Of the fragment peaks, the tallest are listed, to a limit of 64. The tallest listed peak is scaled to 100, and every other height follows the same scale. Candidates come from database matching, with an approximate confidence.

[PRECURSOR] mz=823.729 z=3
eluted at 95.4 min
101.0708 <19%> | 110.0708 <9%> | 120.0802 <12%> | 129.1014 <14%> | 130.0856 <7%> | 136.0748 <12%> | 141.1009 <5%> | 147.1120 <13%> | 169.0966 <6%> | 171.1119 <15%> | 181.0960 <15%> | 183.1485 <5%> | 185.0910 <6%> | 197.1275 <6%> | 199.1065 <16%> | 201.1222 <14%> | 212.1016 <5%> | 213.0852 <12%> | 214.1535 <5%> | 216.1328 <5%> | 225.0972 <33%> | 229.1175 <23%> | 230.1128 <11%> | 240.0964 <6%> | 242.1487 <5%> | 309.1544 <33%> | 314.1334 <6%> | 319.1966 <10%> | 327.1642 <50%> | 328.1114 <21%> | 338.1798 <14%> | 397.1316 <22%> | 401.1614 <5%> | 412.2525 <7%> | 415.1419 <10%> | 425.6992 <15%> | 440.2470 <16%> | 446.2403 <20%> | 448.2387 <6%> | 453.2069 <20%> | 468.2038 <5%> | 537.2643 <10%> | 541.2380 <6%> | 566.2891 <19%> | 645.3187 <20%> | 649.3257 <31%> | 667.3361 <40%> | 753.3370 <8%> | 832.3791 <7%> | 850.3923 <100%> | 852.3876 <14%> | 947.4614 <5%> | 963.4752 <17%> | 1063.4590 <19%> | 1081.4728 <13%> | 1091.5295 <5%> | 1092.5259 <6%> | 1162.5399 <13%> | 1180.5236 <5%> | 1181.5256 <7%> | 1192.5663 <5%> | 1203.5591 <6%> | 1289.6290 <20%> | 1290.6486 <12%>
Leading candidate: SHLDLTPDDSVPTQLPSESMTAK (99%)
Formula: C104H169N27O40S; Calculated monoisotopic mass: 2468.1741 Da; Intensity explained: 83%; Cleavages seen: 15 of 22; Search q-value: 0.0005; Measured neutral mass: 2468.165 Da; Stretches of unproven order: S1-H2, P7-S10, S17-E18, S19-M20, T21-A22
Ions assigned: 850.3923 -> y8, 327.1642 -> internal PTQ, 667.3361 -> b6, 309.1544 -> internal PTQ-H2O, 225.0972 -> b2, 649.3257 -> b6-H2O, 229.1175 -> internal LD, 328.1114 -> internal PDD, 645.3187 -> y12++, 1289.6290 -> y12, 453.2069 -> b4, 101.0708 -> imm(Q), 1063.4590 -> b10-H2O, 566.2891 -> b5, 963.4752 -> y9, 440.2470 -> internal PTQL, 199.1065 -> internal TP, 425.6992 -> y8++, 181.0960 -> internal TP-H2O, 171.1119 -> internal TP-CO, 201.1222 -> y2-NH3, 129.1014 -> y1-H2O, 338.1798 -> b3, 147.1120 -> y1, 1162.5399 -> b11-H2O, 1081.4728 -> b10, 213.0852 -> internal PD, 230.1128 -> internal TQ, 415.1419 -> internal PDDS, 319.1966 -> y3, 537.2643 -> y5, 110.0708 -> imm(H), 753.3370 -> y7, 832.3791 -> y8-H2O, 130.0856 -> y1-NH3, 541.2380 -> b10++, 197.1275 -> internal VP, 185.0910 -> internal PS, 1092.5259 -> y10 13C, 314.1334 -> internal TPD, 214.1535 -> internal QL-CO, 1192.5663 -> y11, 242.1487 -> internal QL, 1091.5295 -> y10, 401.1614 -> internal PSES, 212.1016 -> internal TQ-H2O

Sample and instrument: Proteins were cut into peptides with trypsin. Spectra from Q Exactive, fragmentation method HCD.